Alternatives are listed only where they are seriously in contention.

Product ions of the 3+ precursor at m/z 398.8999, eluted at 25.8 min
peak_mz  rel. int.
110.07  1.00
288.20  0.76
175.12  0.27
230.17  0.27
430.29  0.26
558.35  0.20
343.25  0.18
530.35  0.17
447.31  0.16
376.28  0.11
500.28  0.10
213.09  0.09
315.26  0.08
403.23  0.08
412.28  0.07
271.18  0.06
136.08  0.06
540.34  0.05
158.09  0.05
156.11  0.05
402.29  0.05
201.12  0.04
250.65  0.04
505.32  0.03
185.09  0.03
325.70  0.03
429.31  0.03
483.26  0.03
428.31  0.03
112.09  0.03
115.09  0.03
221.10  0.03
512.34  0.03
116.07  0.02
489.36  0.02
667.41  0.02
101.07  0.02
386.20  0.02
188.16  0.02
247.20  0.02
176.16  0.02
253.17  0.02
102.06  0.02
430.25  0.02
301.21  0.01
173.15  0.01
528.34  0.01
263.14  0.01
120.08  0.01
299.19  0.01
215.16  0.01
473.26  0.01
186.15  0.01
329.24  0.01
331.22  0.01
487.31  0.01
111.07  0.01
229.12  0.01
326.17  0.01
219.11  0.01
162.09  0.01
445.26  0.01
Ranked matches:
#1 [TMT6plex]-LSQHPDIR 0.99
PTMs: a TMT 6/10/11-plex tag on the N-terminus
Formula: C49[13C]4H88N15[15N]O15
Calculated mass: 1193.6720 Da
Error: +4.9 ppm
Matched intensity: 81%
Cleavages seen: 7 of 7
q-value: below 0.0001
Protein match: Mitochondrial 10-formyltetrahydrofolate dehydrogenase (Aldh1l2, Q8K009)
Explained peaks:
  101.07 Q immonium
  110.07 H immonium
  112.09 R-NH3 immonium
  158.09 y1-NH3
  175.12 y1
  185.09 PD-CO internal
  201.12 DI-CO internal
  213.09 PD internal
  229.12 DI internal
  230.17 intact tag
  250.65 y4 2+
  271.18 y2-NH3
  288.20 y2
  315.26 a1
  326.17 PDI internal
  343.25 b1
  386.20 y3-NH3
  402.29 a2
  403.23 y3
  412.28 b2-H2O
  430.29 b2
  483.26 y4-NH3
  500.28 y4
  530.35 a3
  540.34 b3-H2O
  558.35 b3

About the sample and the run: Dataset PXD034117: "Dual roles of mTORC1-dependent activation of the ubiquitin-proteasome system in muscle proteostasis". Organism(s): Mus musculus. Digested with trypsin. The data come from Q Exactive HF.